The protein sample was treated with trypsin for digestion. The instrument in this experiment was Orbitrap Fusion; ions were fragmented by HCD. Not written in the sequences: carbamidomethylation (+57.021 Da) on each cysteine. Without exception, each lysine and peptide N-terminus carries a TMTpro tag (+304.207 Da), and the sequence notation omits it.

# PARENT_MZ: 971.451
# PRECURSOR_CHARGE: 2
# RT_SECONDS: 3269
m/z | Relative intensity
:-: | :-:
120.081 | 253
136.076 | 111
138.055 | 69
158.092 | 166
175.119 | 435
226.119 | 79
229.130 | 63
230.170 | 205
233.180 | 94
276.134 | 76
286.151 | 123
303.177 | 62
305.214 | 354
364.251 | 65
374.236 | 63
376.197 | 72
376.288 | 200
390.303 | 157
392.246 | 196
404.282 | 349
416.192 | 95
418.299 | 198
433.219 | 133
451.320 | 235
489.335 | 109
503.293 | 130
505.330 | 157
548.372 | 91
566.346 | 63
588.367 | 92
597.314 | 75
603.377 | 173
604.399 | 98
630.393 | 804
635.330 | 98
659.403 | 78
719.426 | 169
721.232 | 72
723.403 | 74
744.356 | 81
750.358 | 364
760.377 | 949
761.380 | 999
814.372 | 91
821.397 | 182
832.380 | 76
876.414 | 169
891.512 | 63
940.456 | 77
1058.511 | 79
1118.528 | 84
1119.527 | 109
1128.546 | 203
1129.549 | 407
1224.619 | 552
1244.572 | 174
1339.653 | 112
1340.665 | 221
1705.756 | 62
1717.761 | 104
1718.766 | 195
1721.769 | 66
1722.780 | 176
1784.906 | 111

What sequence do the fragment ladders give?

In neutral form, the 2+ precursor at m/z 971.451 has a mass of 1940.887 Da.

y series, read from the C-terminus, beginning at water plus a proton (19.018):
y1 175.119: +156.101 = R
y2 303.177: +128.058 = Q
y4 597.314: +294.137 = tentatively F + F
y5 760.377: +163.063 = Y
Last y ion to MH+: 1181.52 = a gap, left open

From a start of one proton (1.007), the b ions read from the N-terminal end:
b1 392.246: +391.239 = S with the terminal +304.21
b3 635.330: +243.084 = a gap, perhaps D + Q, or E + N, or G + W
b4 750.358: +115.028 = D
b5 821.397: +71.039 = A

The complement of y 760.377 lies 361.13 from b 821.397: a gap, left open

These singly charged ions give only part of the sequence: S[243.084 Da]DA[361.13 Da]Y[294.137 Da]QR.

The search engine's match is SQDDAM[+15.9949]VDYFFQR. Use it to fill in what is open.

243.084: QD, 243.086 by calculation
361.13: M[+15.9949]VD, 361.131 by calculation
294.137: FF, 294.137 by calculation
The peptide's calculated mass is 1940.890 Da.

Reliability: 99%
Fragment assignments:
175.119	y1
303.177	y2
597.314	y4
760.377	y5
392.246	b1
635.330	b3
750.358	b4
821.397	b5
158.092	y1-NH3
286.151	y2-NH3
433.219	y3-NH3
1128.546	y9-CH4SO
1118.528	b8-CH4SO
364.251	a1
120.081	imm. F
136.076	imm. Y
305.214	intact tag
1119.527	b8-CH4SO+i